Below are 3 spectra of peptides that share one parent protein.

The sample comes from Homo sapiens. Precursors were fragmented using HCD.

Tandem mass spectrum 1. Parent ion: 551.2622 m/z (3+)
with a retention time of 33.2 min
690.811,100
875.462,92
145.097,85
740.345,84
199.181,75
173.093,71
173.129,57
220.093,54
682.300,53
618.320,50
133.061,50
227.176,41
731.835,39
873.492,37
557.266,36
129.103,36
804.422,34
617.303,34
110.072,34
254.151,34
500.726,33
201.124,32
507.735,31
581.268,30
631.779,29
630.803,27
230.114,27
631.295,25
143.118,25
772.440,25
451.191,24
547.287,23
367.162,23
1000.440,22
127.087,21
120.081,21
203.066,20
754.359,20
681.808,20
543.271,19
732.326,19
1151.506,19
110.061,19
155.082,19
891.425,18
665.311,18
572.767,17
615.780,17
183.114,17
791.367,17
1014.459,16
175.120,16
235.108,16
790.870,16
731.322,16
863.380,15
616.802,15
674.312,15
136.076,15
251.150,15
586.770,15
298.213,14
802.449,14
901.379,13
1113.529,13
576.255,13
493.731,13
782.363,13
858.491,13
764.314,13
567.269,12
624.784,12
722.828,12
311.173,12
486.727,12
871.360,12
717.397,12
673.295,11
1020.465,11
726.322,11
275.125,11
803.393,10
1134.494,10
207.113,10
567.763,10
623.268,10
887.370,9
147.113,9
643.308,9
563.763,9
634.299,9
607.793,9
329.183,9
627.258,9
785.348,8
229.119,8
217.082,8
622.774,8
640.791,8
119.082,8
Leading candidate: ATVTQMEHHHLFSN
Chance of being right: 99%
Next best: none
Matched peaks: y11^2 = 690.811 | a2 = 145.097 | y12^2 = 740.345 | b2 = 173.093 | y2 = 220.093 | y11-NH3^2 = 682.300 | y1 = 133.061 | y12-NH3^2 = 731.835 | y5 = 617.303 | H immonium = 110.072 | b3-H2O = 254.151 | y10-NH3^2 = 631.779 | y3 = 367.162 | F immonium = 120.081 | y2-NH3 = 203.066 | y6 = 754.359 | y11-H2O^2 = 681.808 | y9 = 1151.506 | b2-H2O = 155.082 | y7 = 891.425 | y13^2+i = 791.367 | y13^2 = 790.870 | b10^2 = 586.770 | y9^2 = 576.255 | y13-NH3^2 = 782.363 | internal-VTQ-H2O = 311.173 | y8 = 1020.465 | b11^2 = 643.308 | b11-H2O^2 = 634.299 | internal-VTQ = 329.183

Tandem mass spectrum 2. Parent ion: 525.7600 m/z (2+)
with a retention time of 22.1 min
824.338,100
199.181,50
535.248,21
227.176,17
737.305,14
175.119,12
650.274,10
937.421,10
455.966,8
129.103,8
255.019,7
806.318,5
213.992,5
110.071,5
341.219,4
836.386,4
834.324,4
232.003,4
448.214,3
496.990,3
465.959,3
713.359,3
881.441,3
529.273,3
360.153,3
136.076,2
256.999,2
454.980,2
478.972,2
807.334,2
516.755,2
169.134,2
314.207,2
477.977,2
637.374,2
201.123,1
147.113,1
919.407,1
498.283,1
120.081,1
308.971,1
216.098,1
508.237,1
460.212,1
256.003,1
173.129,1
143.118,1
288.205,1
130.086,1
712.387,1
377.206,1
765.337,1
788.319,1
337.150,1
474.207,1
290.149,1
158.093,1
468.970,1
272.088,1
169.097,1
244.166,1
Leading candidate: LLSSDSASDR
Chance of being right: 99%
Next best: none
Matched peaks: y8 = 824.338 | a2 = 199.181 | y5 = 535.248 | b2 = 227.176 | y7 = 737.305 | y1 = 175.119 | y6 = 650.274 | y9 = 937.421 | y8-H2O = 806.318 | y4 = 448.214 | y3-NH3 = 360.153 | precursor-H2O^2 = 516.755 | b3 = 314.207 | internal-LS = 201.123 | y9-H2O = 919.407 | y9-H2O^2 = 460.212 | internal-LS-CO = 173.129 | y2 = 290.149 | y1-NH3 = 158.093

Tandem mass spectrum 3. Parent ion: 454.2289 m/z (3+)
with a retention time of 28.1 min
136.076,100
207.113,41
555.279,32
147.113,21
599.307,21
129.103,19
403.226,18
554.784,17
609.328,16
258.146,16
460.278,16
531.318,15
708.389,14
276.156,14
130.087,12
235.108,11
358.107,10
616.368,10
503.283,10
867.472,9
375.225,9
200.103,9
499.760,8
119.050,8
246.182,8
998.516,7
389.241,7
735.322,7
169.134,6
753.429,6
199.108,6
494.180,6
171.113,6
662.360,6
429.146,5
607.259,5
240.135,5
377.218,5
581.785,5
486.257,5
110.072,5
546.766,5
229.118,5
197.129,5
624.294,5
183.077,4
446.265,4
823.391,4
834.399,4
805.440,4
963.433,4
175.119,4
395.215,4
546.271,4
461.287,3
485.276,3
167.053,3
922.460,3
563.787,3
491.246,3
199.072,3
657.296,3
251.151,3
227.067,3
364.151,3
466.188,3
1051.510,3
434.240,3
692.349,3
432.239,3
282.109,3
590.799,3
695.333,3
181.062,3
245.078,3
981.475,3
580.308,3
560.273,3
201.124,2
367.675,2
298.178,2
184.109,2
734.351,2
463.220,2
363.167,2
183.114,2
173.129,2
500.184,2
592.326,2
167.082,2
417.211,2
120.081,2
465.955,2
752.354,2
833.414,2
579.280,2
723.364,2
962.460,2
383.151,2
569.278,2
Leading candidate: YAQMNHIQVEK
Chance of being right: 99%
Next best: none
Matched peaks: Y immonium = 136.076 | a2 = 207.113 | y9-NH3^2 = 555.279 | y1 = 147.113 | y10^2 = 599.307 | y1-H2O = 129.103 | y9-H2O^2 = 554.784 | y2-H2O = 258.146 | y2 = 276.156 | y1-NH3 = 130.087 | b2 = 235.108 | y5 = 616.368 | y4 = 503.283 | y7 = 867.472 | y3 = 375.225 | internal-AQ = 200.103 | y8^2 = 499.760 | y8 = 998.516 | y6 = 753.429 | y6^2 = 377.218 | y4-NH3 = 486.257 | H immonium = 110.072 | internal-VE = 229.118 | y4-H2O = 485.276 | y9^2 = 563.787 | y8-NH3^2 = 491.246 | internal-HI = 251.151 | b6-H2O^2 = 364.151 | y7^2 = 434.240 | y10-NH3^2 = 590.799 | y8-NH3 = 981.475 | internal-VE-CO = 201.124 | b3 = 363.167 | internal-MNH = 383.151

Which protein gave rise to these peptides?
Rho guanine nucleotide exchange factor 16 (ARHGEF16, Q5VV41).

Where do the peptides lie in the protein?
ATVTQMEHHHLFSN (318-331), YAQMNHIQVEK (551-561), LLSSDSASDR (599-608).

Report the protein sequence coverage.
The protein has 709 residues and they cover 35 of them (5%).